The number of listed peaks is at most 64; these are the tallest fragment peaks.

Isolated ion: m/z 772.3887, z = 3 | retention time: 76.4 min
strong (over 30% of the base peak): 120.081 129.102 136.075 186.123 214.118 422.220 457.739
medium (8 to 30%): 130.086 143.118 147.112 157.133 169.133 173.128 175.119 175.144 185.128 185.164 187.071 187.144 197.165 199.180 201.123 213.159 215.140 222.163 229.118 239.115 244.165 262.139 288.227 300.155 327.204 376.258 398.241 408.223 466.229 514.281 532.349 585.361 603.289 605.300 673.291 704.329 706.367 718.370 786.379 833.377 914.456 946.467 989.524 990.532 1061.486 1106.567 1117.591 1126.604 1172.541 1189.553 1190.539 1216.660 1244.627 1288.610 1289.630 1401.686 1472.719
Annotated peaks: 147.112 y1; 262.139 y2; 466.229 y4; 603.289 y5; 704.329 y6; 833.377 y7; 946.467 y8; 1061.486 y9; 1189.553 y10; 1288.610 y11; 1401.686 y12; 1472.719 y13; 706.367 b6; 422.220 b7^2; 914.456 b8; 457.739 b8^2; 514.281 b9^2; 1126.604 b10; 129.102 y1-18; 130.086 y1-17; 1172.541 y10-17; 120.081 immonium F
Best match: KLTFDTHALVQDLETHGFDK (0.99)
Calculated monoisotopic mass: 2314.1594 Da
Precursor error: -6.5 ppm
Backbone bonds with an ion: 13 of 19
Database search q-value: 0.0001
Neutral mass: 2314.144 Da
Stretches of unproven order: K1-T6, G17-F18

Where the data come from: Species of origin: Mus musculus. Conditions of this sample: material: male germ cells; fraction: fraction 3. The proteins had been digested by trypsin. Instrument: Q Exactive HF; fragmentation: HCD.